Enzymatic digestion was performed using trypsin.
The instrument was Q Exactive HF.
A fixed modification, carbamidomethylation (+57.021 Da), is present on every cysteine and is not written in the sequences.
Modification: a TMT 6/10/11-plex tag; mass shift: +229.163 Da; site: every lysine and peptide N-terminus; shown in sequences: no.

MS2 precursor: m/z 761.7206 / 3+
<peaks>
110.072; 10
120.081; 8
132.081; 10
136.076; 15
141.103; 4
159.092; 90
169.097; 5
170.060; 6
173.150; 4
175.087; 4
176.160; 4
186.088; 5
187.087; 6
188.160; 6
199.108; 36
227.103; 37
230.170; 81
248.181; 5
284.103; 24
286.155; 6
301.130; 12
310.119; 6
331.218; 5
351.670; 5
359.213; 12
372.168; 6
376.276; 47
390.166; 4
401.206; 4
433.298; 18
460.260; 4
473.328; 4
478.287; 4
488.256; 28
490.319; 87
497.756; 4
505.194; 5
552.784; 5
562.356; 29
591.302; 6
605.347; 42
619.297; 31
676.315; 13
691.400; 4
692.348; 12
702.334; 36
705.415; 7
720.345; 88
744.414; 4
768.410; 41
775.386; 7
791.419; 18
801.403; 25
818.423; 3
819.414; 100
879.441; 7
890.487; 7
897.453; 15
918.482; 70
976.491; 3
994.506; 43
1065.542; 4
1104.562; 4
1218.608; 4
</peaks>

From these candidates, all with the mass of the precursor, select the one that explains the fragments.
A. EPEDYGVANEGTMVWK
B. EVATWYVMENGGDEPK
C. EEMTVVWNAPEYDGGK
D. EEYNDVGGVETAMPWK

C

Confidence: 99%
Fragment annotation: 136.08 (Y immonium), 141.10 (internal AP-CO), 159.09 (W immonium), 169.10 (internal AP), 186.09 (internal NA), 199.11 (internal PE-CO), 227.10 (internal PE), 230.17 (cleaved tag), 286.16 (internal VW), 301.13 (internal WN), 331.22 (a1), 359.21 (b1), 372.17 (internal WNA), 376.28 (y1), 390.17 (internal PEY), 433.30 (y2), 460.26 (a2), 488.26 (b2), 490.32 (y3), 497.76 (y7^2), 505.19 (internal PEYD), 591.30 (a3), 605.35 (y4), 619.30 (b3), 692.35 (a4), 702.33 (b4-H2O), 720.35 (b4), 768.41 (y5), 791.42 (a5), 801.40 (b5-H2O), 819.41 (b5), 879.44 (y6-H2O), 890.49 (a6), 897.45 (y6), 918.48 (b6), 976.49 (y7-H2O), 994.51 (y7), 1065.54 (y8), 1104.56 (b7), 1218.61 (b8)